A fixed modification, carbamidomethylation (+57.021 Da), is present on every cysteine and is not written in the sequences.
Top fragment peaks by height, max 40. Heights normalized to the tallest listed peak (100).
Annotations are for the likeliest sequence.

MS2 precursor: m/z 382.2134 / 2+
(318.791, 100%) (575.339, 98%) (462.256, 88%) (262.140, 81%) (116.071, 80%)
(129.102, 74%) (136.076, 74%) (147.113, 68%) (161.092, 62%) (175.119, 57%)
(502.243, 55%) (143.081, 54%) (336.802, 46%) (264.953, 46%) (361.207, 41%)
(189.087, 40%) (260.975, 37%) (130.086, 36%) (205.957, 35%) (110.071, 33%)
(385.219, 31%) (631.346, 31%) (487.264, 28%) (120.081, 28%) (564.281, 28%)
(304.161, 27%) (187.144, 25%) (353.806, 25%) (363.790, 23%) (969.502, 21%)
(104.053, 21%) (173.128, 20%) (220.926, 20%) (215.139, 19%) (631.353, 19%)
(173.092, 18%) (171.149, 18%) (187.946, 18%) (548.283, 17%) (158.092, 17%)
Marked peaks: y1-18 = 129.102; y1-17 = 130.086; y1 = 147.113; a2 = 161.092; b2 = 189.087; y2 = 262.140; y3 = 361.207; y4 = 462.256; y5 = 575.339
Shortlist:
  STLTVDK | high, 99%
Modifications: none
Chemical formula: C32H58N8O13
Calculated monoisotopic mass: 762.4123 Da
Intensity explained: 35%
Bond coverage: 5 of 6
Residues whose order the peaks leave open: S1-T2

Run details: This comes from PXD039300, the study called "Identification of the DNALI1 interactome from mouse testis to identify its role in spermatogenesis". The sample originates from Mus musculus. Sample conditions: material: testis; genotype: wild type; treatment: anti-DNALI1 immunoprecipitation; extract: anti-DNALI1 immunoprecipitate; method: Orbitrap Fusion HCD DDA. Proteolysis: trypsin. Where isotope peaks gave a fragment's charge, it was converted to its singly charged m/z.